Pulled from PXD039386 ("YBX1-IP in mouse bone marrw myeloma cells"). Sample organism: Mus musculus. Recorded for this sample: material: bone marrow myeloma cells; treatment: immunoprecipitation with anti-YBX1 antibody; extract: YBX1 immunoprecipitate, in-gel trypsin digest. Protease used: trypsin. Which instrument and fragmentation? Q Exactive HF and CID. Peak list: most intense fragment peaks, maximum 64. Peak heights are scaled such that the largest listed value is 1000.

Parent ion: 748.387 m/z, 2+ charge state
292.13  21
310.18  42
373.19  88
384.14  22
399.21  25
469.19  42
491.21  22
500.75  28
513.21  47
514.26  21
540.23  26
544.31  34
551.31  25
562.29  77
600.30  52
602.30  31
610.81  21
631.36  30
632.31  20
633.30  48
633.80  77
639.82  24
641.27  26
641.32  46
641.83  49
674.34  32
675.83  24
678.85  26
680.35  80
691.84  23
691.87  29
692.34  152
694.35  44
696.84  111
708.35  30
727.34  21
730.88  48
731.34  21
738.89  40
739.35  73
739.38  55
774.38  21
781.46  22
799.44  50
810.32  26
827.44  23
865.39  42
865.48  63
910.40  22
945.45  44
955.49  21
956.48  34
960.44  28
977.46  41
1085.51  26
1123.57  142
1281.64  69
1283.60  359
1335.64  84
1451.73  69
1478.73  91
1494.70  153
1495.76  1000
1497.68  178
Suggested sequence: VLC(+57.02)PAETNHVDIK
Estimated confidence: 90%
Modified residues: carbamidomethylation on C3
Molecular formula: C64H106N18O21S
Matched intensity: 43%
Bonds covered: 3 of 12
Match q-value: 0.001
From protein: von Willebrand factor A domain-containing protein 8 (Vwa8, Q8CC88)
Residues the ladder does not order: V1-L2, P4-A5, E6-K13
Explained peaks:
955.49	y8
1123.57	y10
562.29	y10^2+
1283.60	y11
373.19	b3
633.30	y11-H2O^2+
633.80	y11-NH3^2+
739.38	parent-H2O^2+
1495.76	parent